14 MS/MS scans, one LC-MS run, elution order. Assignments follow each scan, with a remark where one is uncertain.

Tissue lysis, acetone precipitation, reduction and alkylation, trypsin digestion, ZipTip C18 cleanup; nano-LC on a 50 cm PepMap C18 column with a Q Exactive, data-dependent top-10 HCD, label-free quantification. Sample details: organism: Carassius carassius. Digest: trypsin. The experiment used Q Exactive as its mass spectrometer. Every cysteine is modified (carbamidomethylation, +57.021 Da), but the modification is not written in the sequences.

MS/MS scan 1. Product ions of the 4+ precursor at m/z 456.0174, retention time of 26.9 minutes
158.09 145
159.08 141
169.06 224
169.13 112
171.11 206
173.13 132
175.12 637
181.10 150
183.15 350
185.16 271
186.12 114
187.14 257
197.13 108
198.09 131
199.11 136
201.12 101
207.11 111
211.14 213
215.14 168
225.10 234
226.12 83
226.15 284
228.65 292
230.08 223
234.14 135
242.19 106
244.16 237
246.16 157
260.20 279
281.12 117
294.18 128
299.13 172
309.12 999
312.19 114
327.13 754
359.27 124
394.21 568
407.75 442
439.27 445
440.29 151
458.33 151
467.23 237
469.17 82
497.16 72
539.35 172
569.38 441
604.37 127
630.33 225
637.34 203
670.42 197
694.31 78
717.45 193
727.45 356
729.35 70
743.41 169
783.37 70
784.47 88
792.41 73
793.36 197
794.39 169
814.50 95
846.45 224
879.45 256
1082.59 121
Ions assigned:
y2 +IK	260.20
y3 +V	359.27
y4 +V	458.33
y9	1082.59
b2 +KP	226.15
b4 +TI	440.29
b5 +V	539.35
y2-H2O	242.19
Candidates: {"KPTIVISHEDDKVVIK": "85%"}
Mods: none
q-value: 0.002
Neutral mass: 1820.040 Da
Residues whose order the peaks leave open: K1-P2, T3-I4, I6-S7, H8-K12, I15-K16

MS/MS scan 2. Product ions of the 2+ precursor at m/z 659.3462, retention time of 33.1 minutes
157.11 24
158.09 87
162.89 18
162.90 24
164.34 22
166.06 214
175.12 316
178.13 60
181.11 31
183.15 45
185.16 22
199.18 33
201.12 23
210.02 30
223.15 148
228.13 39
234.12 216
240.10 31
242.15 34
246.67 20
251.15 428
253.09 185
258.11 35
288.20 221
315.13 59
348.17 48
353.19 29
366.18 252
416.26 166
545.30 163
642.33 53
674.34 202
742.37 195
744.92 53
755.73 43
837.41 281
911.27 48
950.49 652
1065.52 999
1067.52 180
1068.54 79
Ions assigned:
y1 +R	175.12
y2 +I	288.20
y4 +QE	545.30
y5 +E	674.34
y6 +Y	837.41
y7 +L	950.49
y8 +D	1065.52
b2 +LH	251.15
b3 +D	366.18
b5 +LY	642.33
y1-H2O	157.11
y1-NH3	158.09
b3-H2O	348.17
a2	223.15
internal EQ-H2O	240.10
internal HD	253.09
internal EQ	258.11
Candidates: {"LHDLYEQEIR with an M+2 precursor": "90%"}
Mods: none
Neutral mass: 1316.678 Da (M+2 peak)
Residues whose order the peaks leave open: L1-H2, Q7-E8

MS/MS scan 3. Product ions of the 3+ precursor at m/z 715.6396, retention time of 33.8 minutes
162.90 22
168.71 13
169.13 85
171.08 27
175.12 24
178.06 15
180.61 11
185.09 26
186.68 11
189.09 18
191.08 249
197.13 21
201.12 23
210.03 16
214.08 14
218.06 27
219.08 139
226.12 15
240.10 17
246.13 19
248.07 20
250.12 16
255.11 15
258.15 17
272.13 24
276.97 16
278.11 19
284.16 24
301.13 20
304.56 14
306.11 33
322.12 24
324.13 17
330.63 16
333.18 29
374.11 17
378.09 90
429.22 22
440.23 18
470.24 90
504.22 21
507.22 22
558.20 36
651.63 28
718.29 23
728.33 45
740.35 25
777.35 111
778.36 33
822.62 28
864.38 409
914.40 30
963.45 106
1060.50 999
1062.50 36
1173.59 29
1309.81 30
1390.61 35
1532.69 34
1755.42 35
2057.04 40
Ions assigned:
y3 +GEK	333.18
y4 +H	470.24
y7 +GSY	777.35
y8 +S	864.38
y9 +V	963.45
y10 +P	1060.50
y11 +L	1173.59
b2 +SM	219.08
b3 +S	306.11
y2-H2O	258.15
y14-H2O	1532.69
a2	191.08
a3	278.11
internal PV-CO	169.13
internal ST-H2O	171.08
internal ST	189.09
internal PV	197.13
internal CG	218.06
internal PVS	284.16
internal YH	301.13
internal HGE	324.13
internal CGC	378.09
Candidates: {"SMSTTSCGCLPVSGSYHGEK": "90%"}
Mods: only the fixed ones
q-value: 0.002
Neutral mass: 2143.897 Da
Residues whose order the peaks leave open: S1-M2, T4-C9, G14-Y16, G18-K20

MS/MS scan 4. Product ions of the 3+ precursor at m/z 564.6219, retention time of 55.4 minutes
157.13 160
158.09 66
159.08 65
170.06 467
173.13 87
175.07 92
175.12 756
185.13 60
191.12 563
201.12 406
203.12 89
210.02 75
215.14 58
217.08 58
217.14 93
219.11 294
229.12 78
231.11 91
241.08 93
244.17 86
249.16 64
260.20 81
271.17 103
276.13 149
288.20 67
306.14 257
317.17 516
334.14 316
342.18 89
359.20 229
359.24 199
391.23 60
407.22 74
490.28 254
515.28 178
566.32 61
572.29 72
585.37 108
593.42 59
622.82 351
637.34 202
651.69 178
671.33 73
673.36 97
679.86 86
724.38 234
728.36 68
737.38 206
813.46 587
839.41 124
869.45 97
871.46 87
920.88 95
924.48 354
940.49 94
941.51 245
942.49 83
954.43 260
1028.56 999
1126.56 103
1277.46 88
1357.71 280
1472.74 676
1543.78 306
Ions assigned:
y1 +R	175.12
y2 +L	288.20
y3 +A	359.24
y6 +NAE	673.36
y10	1028.56
y11++ +D	572.29
y12++ +T	622.82
y13 +L	1357.71
y14 +D	1472.74
y15 +A	1543.78
b2 +FA	219.11
b3 +D	334.14
y1-NH3	158.09
y2-NH3	271.17
y8-NH3	869.45
y9-NH3	940.49
y11-NH3	1126.56
y14-NH3++	728.36
a2	191.12
a3	306.14
internal AL-CO	157.13
internal AL	185.13
internal DL-CO	201.12
internal LT	215.14
internal TD	217.08
internal DL	229.12
Candidates: {"FADLTDAAGRNAEALR with an M+1 precursor": "99%"}
Mods: none
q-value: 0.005
Neutral mass: 1690.844 Da (M+1 peak)
Residues whose order the peaks leave open: A7-R10, N11-E13

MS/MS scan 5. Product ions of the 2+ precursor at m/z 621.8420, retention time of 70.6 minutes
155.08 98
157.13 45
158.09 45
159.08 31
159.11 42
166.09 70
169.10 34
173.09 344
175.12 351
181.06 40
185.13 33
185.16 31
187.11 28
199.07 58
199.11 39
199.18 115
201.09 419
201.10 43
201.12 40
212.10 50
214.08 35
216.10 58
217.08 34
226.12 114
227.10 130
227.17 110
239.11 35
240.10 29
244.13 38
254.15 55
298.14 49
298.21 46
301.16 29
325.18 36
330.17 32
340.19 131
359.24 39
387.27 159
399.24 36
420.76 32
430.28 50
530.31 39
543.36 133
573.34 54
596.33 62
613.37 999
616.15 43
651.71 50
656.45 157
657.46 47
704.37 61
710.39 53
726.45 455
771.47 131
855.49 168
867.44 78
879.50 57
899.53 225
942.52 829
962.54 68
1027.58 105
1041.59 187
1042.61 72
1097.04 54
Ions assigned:
y1 +R	175.12
y3 +IV	387.27
y5 +PE	613.37
y6 +L	726.45
y7 +E	855.49
y8 +S	942.52
y9 +V	1041.59
b2 +AE	201.09
y1-NH3	158.09
a2	173.09
internal VS-CO	159.11
internal VS-H2O	169.10
internal VS	187.11
internal SE-H2O	199.07
internal PE-CO	199.11
internal SE	217.08
internal PE	227.10
internal SEL	330.17
internal ELP	340.19
Candidates: {"AEVSELPEIVR with an M+1 precursor": "99%"}
Mods: none
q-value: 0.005
Neutral mass: 1241.669 Da (M+1 peak)
Residues whose order the peaks leave open: A1-E2, P7-E8, I9-V10

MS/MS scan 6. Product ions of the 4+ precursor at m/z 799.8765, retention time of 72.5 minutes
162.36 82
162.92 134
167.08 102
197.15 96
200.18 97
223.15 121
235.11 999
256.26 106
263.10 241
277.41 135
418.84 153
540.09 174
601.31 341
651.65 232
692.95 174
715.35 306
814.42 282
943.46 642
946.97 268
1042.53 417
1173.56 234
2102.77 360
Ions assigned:
y5	601.31
y6 +N	715.35
y7 +V	814.42
y8 +E	943.46
y9 +V	1042.53
b2 +DF	263.10
a2	235.11
Candidates: {"DFDPGQDTYQ(deam)HPPADGLGLKVEVNPQSNR with an M+1 precursor": "25%", "DFDPGQ(deam)DTYQHPPADGLGLKVEVNPQSNR with an M+1 precursor": "20%", "DFDPGQDTYQHPPADGLGLKVEVNPQSNR with an M+2 precursor": "10%"}
Deamidation and a 13C precursor both add about 1 Da.
Neutral mass: 3195.477 Da (M+1 peak)

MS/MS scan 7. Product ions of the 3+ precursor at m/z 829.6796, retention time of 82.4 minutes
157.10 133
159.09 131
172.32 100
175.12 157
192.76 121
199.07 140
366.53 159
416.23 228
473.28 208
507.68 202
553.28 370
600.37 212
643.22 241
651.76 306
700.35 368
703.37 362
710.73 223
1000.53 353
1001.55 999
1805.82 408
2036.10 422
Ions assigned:
y1 +R	175.12
y4 +SGP	416.23
y5 +H	553.28
y6 +F	700.35
b2-NH3	199.07
Candidates: {"NTEDGLNQFDGSDSCFFHSGPR": "60%"}
Neutral mass: 2486.017 Da

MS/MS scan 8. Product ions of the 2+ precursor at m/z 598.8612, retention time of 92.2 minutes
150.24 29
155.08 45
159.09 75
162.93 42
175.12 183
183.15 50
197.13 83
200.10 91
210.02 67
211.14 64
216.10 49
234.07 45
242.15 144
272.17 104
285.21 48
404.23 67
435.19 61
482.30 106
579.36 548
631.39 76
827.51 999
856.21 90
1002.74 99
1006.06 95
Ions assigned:
y1 +R	175.12
y5	631.39
y7 +PV	827.51
b3 +AGL	242.15
y3-NH3	404.23
internal PI-CO	183.15
internal PV	197.13
internal PI	211.14
Candidates: {"AGLQPVPIVFR": "80%"}
Neutral mass: 1195.708 Da

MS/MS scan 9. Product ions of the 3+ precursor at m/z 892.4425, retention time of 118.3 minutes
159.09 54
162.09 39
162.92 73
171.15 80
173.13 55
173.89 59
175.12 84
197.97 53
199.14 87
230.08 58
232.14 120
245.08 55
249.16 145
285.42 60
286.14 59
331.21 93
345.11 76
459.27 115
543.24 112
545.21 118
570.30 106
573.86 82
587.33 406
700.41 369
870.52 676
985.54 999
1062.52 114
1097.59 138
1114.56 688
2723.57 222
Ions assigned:
y1 +R	175.12
y2 +G	232.14
y3 +V	331.21
y4 +Q	459.27
y5 +Q	587.33
y6 +I	700.41
y8 +GL	870.52
y9 +N(deam)	985.54
b2 +VV	199.14
b5 +NDD	543.24
y5-NH3	570.30
a2	171.15
internal ND	230.08
internal EN(deam)	245.08
internal ADV	286.14
internal NDD	345.11
Candidates: {"VVNDDVTQEADVYIEN(deam)GLIQQVGR": "90%"}
Mods: deamidation on N16
Neutral mass: 2674.306 Da
Residues whose order the peaks leave open: N3-D5, V6-E15, G17-L18

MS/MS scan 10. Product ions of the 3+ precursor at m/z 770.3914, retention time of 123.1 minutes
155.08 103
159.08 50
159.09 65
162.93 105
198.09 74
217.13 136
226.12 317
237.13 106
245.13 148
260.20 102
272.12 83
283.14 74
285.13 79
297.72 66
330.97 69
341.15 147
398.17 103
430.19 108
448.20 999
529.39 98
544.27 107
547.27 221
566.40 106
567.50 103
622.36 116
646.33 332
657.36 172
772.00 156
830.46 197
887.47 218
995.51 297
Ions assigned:
y2 +KL	260.20
y6	622.36
y9 +PFE	995.51
b3 +YFH	448.20
b4 +V	547.27
b5 +V	646.33
b7 +IA	830.46
b8 +G	887.47
b3-H2O	430.19
internal GP	155.08
internal GT	159.08
internal PF-CO	217.13
internal PQ	226.12
internal HV	237.13
internal PF	245.13
internal GPQ	283.14
internal FH	285.13
internal PQD	341.15
internal GPQD	398.17
Candidates: {"YFHVVIAGPQDSPFEGGTFKL": "90%"}
Mods: none
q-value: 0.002
Neutral mass: 2308.152 Da
Residues whose order the peaks leave open: Y1-H3, I6-A7, P9-S12, P13-E15, G16-F19, K20-L21

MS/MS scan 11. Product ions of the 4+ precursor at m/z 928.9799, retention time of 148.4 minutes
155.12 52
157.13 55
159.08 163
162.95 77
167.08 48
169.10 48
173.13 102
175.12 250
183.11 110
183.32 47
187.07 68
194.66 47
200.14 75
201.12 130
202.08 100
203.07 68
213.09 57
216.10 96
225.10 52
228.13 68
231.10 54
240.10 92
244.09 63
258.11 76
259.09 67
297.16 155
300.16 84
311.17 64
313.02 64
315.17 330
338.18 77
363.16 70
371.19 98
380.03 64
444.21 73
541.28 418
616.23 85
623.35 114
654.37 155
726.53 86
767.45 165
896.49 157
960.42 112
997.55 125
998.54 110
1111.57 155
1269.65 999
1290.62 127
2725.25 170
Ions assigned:
y1 +R	175.12
y4 +QTH	541.28
y5 +I	654.37
y6 +L	767.45
y7 +E	896.49
y8 +T	997.55
y9 +N	1111.57
y11 +SA	1269.65
b2 +LS	201.12
b3 +N	315.17
b2-H2O	183.11
b3-H2O	297.16
a2	173.13
internal NL-CO	200.14
internal SN	202.08
internal SD	203.07
internal TE-H2O	213.09
internal SQ	216.10
internal SH	225.10
internal NL	228.13
internal TE	231.10
internal QE-H2O	240.10
internal DQ	244.09
internal QE	258.11
internal ISH	338.18
internal FSQ	363.16
internal QEL	371.19
internal LSDQ	444.21
Candidates: {"LSNLTSSLSDQIISHLFSQQELSANTELIQTHR with an M+2 precursor": "70%", "LSNLTSSLSDQILSHLFSQEELSANTELIQTHR with an M+1 precursor": "15%"}
More than one peptide fits the precursor and some of the fragments.
Neutral mass: 3711.890 Da (M+2 peak)

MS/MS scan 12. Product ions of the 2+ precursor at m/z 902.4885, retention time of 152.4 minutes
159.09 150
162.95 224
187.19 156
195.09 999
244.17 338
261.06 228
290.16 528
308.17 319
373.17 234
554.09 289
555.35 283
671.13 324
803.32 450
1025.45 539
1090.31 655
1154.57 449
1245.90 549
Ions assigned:
y2 +PK	244.17
b2 +HG	195.09
b3 +I	308.17
b3-H2O	290.16
Candidates: {"HGIFPEELFTLLYPK": "60%"}
Neutral mass: 1802.962 Da

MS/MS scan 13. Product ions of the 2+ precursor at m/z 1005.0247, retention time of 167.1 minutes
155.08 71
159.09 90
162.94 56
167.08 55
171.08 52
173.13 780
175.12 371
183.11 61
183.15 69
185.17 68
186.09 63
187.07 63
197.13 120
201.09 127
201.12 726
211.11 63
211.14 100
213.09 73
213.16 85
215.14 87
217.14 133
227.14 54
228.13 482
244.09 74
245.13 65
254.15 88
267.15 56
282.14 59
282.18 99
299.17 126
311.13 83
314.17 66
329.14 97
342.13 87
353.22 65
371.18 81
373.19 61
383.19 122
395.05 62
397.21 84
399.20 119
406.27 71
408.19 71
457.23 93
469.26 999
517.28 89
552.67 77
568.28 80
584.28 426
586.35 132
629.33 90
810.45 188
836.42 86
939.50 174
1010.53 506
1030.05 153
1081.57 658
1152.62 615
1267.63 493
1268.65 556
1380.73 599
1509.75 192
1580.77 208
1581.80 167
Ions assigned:
y1 +R	175.12
y3 +FF	469.26
y4 +D	584.28
y6 +LI	810.45
y7 +E	939.50
y8 +A	1010.53
y9 +A	1081.57
y10 +A	1152.62
y11 +D	1267.63
y12 +I	1380.73
y13 +E	1509.75
b2 +TV	201.12
b2-H2O	183.11
b3-H2O	282.18
a2	173.13
internal DA	187.07
internal AE	201.09
internal VQ	228.13
internal VQA	299.17
internal QAE-H2O	311.13
internal AEI	314.17
internal QAE	329.14
Candidates: {"TVVQAEIDAAAELIDFFR with an M+1 precursor": "99%"}
Mods: none
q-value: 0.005
Neutral mass: 2008.035 Da (M+1 peak)
Residues whose order the peaks leave open: T1-V2, V3-A5

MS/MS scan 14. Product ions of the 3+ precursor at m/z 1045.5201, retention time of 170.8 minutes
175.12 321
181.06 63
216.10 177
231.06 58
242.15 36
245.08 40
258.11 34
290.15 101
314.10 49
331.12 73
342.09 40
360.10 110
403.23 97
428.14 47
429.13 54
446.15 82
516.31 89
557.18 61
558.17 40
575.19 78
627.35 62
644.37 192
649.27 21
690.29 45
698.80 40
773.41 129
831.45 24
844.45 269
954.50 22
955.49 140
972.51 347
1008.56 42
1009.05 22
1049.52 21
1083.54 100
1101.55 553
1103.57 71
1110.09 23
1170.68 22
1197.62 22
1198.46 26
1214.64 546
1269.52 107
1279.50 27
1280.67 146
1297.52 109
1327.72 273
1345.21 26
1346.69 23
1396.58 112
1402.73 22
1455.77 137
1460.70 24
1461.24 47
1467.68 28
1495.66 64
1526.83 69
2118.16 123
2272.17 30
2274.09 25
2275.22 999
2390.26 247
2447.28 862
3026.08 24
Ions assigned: none
Candidates: unidentified
Neutral mass: 3133.538 Da